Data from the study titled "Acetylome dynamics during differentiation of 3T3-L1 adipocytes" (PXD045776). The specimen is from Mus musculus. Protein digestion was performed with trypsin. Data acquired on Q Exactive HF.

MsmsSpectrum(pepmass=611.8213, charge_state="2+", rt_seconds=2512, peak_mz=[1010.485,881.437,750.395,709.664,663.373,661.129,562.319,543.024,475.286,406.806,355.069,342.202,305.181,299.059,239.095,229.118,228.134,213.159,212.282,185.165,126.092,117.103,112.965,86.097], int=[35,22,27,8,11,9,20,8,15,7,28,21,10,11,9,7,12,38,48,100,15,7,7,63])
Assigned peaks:
185.165  a2
86.097  Imm-L/I
213.159  b2
1010.485  y9
750.395  y7
881.437  y8
342.202  b3
562.319  y5
126.092  Imm-K(ac)-NH3
475.286  y4
663.373  y6
305.181  y3
229.118  int VE
Call: IVEMSTSK(+42.01)TGK (95%)
Chemical formula: C51H91N13O19S | Precursor error: +0.5 ppm | Explained intensity: 71% | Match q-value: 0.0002 | Precursor neutral mass: 1221.628 Da | Order not fixed by the main ion series: I1-V2, T9-K11